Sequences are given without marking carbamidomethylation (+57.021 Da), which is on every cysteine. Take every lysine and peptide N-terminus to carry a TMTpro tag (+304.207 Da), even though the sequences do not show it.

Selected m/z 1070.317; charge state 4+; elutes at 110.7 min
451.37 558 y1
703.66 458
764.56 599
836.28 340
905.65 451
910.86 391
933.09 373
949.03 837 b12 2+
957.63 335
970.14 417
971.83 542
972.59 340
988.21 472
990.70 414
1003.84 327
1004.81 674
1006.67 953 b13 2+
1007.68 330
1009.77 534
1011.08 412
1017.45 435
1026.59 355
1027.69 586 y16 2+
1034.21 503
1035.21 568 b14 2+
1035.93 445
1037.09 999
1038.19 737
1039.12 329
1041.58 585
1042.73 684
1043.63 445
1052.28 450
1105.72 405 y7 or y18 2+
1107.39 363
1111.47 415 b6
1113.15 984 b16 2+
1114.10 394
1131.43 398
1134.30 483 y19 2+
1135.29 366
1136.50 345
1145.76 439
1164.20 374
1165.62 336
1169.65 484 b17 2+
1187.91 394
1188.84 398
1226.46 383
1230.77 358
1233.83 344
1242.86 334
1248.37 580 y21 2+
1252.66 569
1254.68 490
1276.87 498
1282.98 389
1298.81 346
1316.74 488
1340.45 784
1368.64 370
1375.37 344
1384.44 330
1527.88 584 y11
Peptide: EYLQCLHFDCLLDGGVINLSVPIVLTATHEDK
Est. probability: 99%
Alternative assignments: nothing close
Mods: only the fixed ones
Chemical formula: C179[13C]14H307N43[15N]4O57S2
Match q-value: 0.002
Protein match: Bifunctional 3'-phosphoadenosine 5'-phosphosulfate synthase 1 (PAPSS1, O43252)
Location: 286-317
Species: Homo sapiens
Observed mass: 4277.239 Da
Order taken from the database: E1-L6, H7-L11, G15-V16, N18-V21, P22-D31

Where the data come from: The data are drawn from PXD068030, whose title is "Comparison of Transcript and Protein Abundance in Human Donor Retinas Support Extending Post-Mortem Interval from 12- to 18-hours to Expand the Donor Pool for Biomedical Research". Derived from Homo sapiens. Sample details: material: retina (macular punch inferior to fovea); mixed in multiplex: post-mortem interval 12 h and 18 h, 7 donors; fraction: high pH fraction 33% acetonitrile. The proteins were cleaved with trypsin. Measured on Orbitrap Eclipse (CID). Fragment tolerance: 0.5 m/z.